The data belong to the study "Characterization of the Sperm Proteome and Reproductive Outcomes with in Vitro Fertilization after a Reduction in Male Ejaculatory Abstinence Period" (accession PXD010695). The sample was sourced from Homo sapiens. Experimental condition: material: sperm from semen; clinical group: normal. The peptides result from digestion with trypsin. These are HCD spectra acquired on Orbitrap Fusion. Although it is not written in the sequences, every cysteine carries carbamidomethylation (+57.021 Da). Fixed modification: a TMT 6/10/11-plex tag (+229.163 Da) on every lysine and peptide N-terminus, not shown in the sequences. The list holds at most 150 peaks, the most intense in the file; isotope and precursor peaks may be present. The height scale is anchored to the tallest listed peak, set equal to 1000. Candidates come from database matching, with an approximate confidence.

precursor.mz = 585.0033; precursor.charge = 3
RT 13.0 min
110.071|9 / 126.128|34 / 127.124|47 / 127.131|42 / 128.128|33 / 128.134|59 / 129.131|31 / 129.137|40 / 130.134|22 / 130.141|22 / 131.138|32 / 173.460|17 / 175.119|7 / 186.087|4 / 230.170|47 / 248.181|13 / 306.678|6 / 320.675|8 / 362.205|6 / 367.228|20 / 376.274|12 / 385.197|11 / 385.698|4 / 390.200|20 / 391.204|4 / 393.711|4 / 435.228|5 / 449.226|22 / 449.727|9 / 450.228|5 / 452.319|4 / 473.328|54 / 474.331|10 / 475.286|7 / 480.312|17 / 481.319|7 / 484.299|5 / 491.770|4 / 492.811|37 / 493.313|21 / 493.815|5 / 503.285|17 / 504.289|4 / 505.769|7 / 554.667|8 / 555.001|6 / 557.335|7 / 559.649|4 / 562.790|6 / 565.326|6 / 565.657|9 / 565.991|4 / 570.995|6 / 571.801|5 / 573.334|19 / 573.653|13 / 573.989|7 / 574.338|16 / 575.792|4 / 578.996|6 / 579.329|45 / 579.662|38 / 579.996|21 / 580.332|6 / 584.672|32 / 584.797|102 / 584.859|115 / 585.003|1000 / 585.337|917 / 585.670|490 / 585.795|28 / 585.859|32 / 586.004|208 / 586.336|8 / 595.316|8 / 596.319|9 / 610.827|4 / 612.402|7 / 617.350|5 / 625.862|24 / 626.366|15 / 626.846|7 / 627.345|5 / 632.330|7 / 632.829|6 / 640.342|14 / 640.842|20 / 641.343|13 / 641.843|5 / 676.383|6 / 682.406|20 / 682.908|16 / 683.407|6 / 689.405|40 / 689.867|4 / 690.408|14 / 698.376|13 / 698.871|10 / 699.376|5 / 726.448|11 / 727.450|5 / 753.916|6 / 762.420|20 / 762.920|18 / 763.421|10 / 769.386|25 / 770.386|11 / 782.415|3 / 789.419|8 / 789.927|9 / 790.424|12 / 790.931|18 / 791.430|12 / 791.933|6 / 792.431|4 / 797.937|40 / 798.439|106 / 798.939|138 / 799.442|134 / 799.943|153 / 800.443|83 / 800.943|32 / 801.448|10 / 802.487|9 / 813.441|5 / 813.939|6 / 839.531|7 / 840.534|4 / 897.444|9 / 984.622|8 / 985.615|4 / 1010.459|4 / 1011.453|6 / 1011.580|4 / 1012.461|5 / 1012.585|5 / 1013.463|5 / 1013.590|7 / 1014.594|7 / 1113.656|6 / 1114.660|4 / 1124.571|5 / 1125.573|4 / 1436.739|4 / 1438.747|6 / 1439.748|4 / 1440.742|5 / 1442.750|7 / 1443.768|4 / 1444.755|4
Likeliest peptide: CIHEQLNRPK (prob. 0.99)
Modifications: only the fixed ones; Calculated monoisotopic mass: 1751.9871 Da; Explained intensity: 70%; Bonds covered: 9 of 9; Source protein: Dynein axonemal heavy chain 17 (DNAH17, Q9UFH2); Position in protein: 240-249; Species: Homo sapiens; Order not fixed by the main ion series: none
What each peak is:
376.274,y1
473.328,y2
984.622,y6
492.811,y6^2
1113.656,y7
557.335,y7^2
625.862,y8^2
682.406,y9^2
390.200,b1
503.285,b2
640.342,b3
320.675,b3^2
769.386,b4
385.197,b4^2
897.444,b5
449.226,b5^2
505.769,b6^2
1124.571,b7
562.790,b7^2
640.842,b8^2
612.402,y3-17
726.448,y4-17
839.531,y5-17
484.299,y6-17^2
617.350,y8-17^2
632.330,b8-17^2
362.205,a1
475.286,a2
578.996,precursor-18^3
579.329,precursor-17^3
585.003,precursor^3
110.071,H immonium
230.170,tag ion
126.128,reporter
127.124,reporter
127.131,reporter
128.128,reporter
128.134,reporter
129.131,reporter
129.137,reporter
130.134,reporter
130.141,reporter
131.138,reporter
385.698,b4^2 iso1
391.204,b1 iso1
449.727,b5^2 iso1
450.228,b5^2 iso2
474.331,y2 iso1
493.313,y6^2 iso1
493.815,y6^2 iso2
504.289,b2 iso1
579.662,precursor-17^3 iso1
579.996,precursor-17^3 iso2
580.332,precursor-17^3 iso3
585.337,precursor^3 iso1
585.670,precursor^3 iso2
586.004,precursor^3 iso3
626.366,y8^2 iso1
632.829,b8-17^2 iso1
641.343,b8^2 iso1
641.843,b8^2 iso2
682.908,y9^2 iso1
683.407,y9^2 iso2
727.450,y4-17 iso1
770.386,b4 iso1
840.534,y5-17 iso1
1114.660,y7 iso1
1125.573,b7 iso1